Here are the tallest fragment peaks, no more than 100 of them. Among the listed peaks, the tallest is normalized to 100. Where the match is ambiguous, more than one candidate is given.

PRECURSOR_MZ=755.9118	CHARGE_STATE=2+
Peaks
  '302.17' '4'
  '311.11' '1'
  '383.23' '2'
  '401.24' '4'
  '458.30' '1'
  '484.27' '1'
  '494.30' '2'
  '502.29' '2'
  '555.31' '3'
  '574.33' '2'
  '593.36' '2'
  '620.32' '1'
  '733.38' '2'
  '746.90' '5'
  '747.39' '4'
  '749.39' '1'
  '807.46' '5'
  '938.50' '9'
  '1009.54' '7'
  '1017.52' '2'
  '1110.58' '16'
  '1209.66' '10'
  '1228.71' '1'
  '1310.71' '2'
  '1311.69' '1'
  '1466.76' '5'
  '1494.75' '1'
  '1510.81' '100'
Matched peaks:
1510.81,precursor+
1110.58,y10+
1209.66,y11+
938.50,y8+
1009.54,y9+
807.46,y7+
746.90,precursor-H2O++
747.39,precursor-NH3++
401.24,b3+
302.17,b2+
555.31,b5-H2O+
593.36,y5+
1017.52,b9+
502.29,b4+
383.23,b3-H2O+
494.30,y4+
1310.71,y12+
484.27,b4-H2O+
Likeliest peptide: K[Lactyl]TVTAMDVVYALK
Certainty: likely, 75%
Other candidates: none close
Neutral mass: 1509.809 Da

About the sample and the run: organism=Mus musculus. Recorded for this sample: material: kidney. Protease: trypsin. Mass spectrometer used: timsTOF Pro. Processing: isotope clusters collapsed and converted to charge 1; other peaks left as measured.